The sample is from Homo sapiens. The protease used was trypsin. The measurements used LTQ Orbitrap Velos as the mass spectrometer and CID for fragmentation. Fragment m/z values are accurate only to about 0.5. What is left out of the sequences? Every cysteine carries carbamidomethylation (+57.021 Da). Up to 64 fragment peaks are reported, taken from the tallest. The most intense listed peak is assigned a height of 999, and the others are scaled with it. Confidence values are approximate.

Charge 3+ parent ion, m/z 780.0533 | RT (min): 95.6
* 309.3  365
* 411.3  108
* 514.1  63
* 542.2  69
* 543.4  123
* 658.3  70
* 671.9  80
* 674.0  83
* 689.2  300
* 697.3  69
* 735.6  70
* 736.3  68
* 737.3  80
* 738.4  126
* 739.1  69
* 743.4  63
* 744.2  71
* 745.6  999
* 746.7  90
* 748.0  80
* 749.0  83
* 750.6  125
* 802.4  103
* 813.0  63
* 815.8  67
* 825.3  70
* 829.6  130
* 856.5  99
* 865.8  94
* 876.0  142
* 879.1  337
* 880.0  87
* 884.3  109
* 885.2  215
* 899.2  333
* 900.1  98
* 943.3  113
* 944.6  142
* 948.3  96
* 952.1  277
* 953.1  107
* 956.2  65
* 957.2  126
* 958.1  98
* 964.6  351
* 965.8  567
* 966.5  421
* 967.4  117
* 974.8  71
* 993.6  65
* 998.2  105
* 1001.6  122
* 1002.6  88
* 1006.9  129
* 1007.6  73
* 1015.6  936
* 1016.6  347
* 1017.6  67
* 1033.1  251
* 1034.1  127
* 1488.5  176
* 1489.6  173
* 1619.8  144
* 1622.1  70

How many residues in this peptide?
19 residues.

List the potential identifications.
{"CLHMFLQEEAIDR[+10.0083]NYVPGK[+8.0142]": "high"}

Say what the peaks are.
mz,ion
309.3,y3
411.3,b3
542.2,b4
689.2,b5 or y17^3
735.6,b12-18^2
744.2,b12^2
802.4,b6
884.3,b14^2
899.2,y15^2
957.2,b15-18^2
964.6,y16^2
965.8,b15^2
966.5,y8
967.4,y8 isotope
1015.6,b16^2
1033.1,y17^2

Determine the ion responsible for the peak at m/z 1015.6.
The peak at m/z 1015.6 comes from b16^2, that is, the first 16 residues (CLHMFLQEEAIDRNYV), charge 2+.

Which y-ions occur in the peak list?
y3, y8, y15, y16 and y17.

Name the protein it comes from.
Sorting nexin-12 (SNX12, Q9UMY4), residues 141 to 159.

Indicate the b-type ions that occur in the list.
b3, b4, b6, b12, b14, b15 and b16.